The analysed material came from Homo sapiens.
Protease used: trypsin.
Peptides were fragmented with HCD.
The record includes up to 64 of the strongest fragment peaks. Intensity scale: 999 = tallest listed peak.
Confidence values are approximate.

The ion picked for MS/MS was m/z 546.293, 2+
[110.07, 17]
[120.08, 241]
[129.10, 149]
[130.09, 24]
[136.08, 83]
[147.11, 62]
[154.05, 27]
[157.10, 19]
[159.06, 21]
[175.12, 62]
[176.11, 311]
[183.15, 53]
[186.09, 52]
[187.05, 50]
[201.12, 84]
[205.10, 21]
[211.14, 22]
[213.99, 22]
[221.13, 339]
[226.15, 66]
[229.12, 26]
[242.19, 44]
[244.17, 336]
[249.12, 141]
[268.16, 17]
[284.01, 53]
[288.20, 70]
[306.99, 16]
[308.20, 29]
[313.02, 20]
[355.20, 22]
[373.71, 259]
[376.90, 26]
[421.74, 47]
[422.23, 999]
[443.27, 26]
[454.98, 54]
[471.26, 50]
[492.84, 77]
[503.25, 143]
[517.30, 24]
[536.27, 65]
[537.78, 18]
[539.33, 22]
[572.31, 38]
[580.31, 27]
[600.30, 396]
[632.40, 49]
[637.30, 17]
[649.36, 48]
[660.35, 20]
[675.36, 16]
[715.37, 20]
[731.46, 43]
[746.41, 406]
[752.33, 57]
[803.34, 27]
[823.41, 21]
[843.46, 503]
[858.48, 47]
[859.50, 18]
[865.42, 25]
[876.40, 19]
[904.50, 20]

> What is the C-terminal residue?
It is lysine (K).

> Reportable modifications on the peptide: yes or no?
Yes: deamidation on Q7.

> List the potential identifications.
FTPPIYQ[Deamidated]PK
Posterior probability: 99%
Not ruled out: none

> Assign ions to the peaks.
147.11 → y(1)+
244.17 → y(2)+
536.27 → y(4)+
649.36 → y(5)+
746.41 → y(6)+
373.71 → y(6)++
843.46 → y(7)+
422.23 → y(7)++
249.12 → b(2)+
129.10 → y(1)-H2O+
130.09 → y(1)-NH3+
226.15 → y(2)-H2O+
221.13 → a(2)+
537.78 → precursor-NH3++
183.15 → PI-CO internal
211.14 → PI internal
308.20 → PPI internal
471.26 → PPIY internal
503.25 → PIYQ[Deamidated] internal
600.30 → PPIYQ[Deamidated] internal
120.08 → F immonium
136.08 → Y immonium

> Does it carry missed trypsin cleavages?
The peptide contains none.

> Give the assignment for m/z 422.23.
m/z 422.23 is y(7)++: the last 7 residues (PPIYQPK), charge 2+.

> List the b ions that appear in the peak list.
b2.